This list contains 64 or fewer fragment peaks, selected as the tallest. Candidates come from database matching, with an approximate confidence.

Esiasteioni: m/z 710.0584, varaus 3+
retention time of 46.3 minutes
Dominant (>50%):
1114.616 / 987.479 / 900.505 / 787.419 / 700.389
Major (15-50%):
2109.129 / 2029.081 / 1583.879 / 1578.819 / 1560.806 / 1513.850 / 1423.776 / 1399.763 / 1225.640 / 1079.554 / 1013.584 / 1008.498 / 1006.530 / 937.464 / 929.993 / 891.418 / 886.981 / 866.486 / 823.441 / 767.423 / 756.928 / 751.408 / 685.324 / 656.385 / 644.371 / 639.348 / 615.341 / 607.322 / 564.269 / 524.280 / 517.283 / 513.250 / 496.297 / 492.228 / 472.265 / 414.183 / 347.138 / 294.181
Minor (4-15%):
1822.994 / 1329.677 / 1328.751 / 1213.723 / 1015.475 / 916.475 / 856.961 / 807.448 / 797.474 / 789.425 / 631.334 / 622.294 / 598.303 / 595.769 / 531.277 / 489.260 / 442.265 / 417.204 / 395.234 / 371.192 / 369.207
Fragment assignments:
496.297	y4
700.389	y6
787.419	y7
900.505	y8
1013.584	y9
1399.763	y13
756.928	y14(2+)
1583.879	y15
929.993	y18(2+)
2029.081	y20
1006.530	y20-NH3(2+)
598.303	b7-H2O
347.138	internal SGMA
371.192	internal AIAD
Assignment: VGLSGMAIADVTLLSGFHALR (0.99)
Modified residues: none; Monoisotopic mass: 2127.1510 Da; Bond coverage: 10 of 20; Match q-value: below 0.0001; Order not shown by the fragments: G2-L3, S4-M6, A9-T12, G16-F17, H18-R21

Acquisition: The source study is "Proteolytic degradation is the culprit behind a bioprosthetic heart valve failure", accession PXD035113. Sampled organism(s): Homo sapiens. The sample was digested using trypsin. Instrument of acquisition: maXis.